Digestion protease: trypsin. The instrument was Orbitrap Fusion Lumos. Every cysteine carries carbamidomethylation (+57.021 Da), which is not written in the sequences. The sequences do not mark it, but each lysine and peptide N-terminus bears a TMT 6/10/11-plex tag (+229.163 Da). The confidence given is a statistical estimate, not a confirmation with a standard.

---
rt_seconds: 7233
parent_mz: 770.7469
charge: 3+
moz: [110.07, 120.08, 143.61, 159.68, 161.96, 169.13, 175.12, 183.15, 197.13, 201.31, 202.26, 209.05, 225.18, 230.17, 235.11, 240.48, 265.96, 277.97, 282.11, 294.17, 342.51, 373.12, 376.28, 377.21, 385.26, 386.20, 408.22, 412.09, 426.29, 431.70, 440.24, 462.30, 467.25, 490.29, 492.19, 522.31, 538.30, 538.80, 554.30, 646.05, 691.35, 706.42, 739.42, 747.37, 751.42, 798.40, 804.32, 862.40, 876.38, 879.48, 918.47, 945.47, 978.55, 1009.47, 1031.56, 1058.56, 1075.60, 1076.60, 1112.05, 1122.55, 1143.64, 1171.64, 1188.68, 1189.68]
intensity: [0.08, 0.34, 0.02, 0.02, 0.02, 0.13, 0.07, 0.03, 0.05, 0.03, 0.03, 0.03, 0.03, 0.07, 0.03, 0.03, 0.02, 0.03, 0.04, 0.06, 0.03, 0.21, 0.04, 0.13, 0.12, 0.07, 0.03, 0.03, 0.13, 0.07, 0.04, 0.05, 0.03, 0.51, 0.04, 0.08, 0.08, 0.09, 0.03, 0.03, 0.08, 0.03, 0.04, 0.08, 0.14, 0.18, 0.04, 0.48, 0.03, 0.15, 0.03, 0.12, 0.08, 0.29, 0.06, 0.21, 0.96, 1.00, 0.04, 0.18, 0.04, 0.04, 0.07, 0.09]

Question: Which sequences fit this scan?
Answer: M[Oxidation]IPCDFLIPVQTQHPIR (very strong, 99%)

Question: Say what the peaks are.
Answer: immonium H at 110.07, immonium F at 120.08, int(PV-CO) at 169.13, y1 at 175.12, int(PV) at 197.13, cleaved tag at 230.17, int(PCD) at 373.12, b1 at 377.21, y3 at 385.26, b2-CH4SO at 426.29, y7++ at 440.24, a2 at 462.30, b2 at 490.29, y4 at 522.31, y9++ at 538.30, y9++ isotope at 538.80, int(PVQTQ) at 554.30, int(PVQTQH) at 691.35, b4 at 747.37, y6 at 751.42, b5-CH4SO at 798.40, b5 at 862.40, y7 at 879.48, b6-CH4SO at 945.47, y8 at 978.55, b6 at 1009.47, b7-CH4SO at 1058.56, y9 at 1075.60, y9 isotope at 1076.60, b7 at 1122.55, y10 at 1188.68, y10 isotope at 1189.68

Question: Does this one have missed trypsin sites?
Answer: Missed cleavages: none.

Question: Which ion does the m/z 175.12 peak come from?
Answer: Peak m/z 175.12 -> y1: the last residue (R), charge 1+.